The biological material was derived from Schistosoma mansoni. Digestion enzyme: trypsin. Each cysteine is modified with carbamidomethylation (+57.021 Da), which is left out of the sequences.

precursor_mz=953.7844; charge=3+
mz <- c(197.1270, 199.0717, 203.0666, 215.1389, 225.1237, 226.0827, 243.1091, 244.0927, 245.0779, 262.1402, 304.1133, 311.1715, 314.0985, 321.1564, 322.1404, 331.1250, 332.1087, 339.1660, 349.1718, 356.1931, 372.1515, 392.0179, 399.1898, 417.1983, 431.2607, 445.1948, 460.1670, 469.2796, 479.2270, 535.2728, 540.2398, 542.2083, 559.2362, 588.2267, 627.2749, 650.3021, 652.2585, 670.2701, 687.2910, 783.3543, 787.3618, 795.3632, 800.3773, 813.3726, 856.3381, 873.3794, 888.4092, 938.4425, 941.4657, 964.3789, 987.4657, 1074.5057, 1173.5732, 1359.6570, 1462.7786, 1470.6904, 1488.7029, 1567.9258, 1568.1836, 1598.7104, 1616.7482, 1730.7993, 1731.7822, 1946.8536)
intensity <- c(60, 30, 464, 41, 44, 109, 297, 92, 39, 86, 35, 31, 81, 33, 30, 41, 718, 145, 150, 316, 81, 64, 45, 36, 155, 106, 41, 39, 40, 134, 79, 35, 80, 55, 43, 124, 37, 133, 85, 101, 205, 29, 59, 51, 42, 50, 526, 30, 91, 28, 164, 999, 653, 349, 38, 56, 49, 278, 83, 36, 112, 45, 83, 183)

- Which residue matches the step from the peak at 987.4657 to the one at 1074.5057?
  Between the peaks lies a gap of 87.0400, matching serine (S), for which the residue mass is 87.0320.

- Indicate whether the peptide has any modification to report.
  No, none.

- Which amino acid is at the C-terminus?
  Aspartate [D].

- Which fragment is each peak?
  203.0666,b2
226.0827,internal-EN-H2O
243.1091,internal-NQ
244.0927,internal-EN
245.0779,internal-DE
262.1402,y2
304.1133,a3
314.0985,b3-H2O
331.1250,internal-SEN
332.1087,b3
349.1718,y3
356.1931,internal-INQ
372.1515,internal-NEQ
417.1983,a4
445.1948,b4
460.1670,internal-SENE
469.2796,internal-INQL
535.2728,y5
542.2083,b5-NH3
559.2362,b5
650.3021,y6
670.2701,b6-NH3
687.2910,b6
783.3543,b7-NH3
787.3618,y7
800.3773,b7
888.4092,y8
987.4657,y9
1074.5057,y10
1173.5732,y11
1359.6570,y12
1470.6904,y13-NH3
1616.7482,y14
1730.7993,y15
1946.8536,y17

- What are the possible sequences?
  SDEINQLISENEQWVSVTHDSVSKD (confident, 99%)

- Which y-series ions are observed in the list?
  y2, y3, y5, y6, y7, y8, y9, y10, y11, y12, y14, y15 and y17.

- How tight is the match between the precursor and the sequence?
  Taking 953.7808 as the calculated m/z, the error equals +3.8 ppm.

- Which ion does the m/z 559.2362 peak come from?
  You are looking at b5 at m/z 559.2362, which corresponds to the first 5 residues (SDEIN), charge 1+.

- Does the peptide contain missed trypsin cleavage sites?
  1 in total, after K24.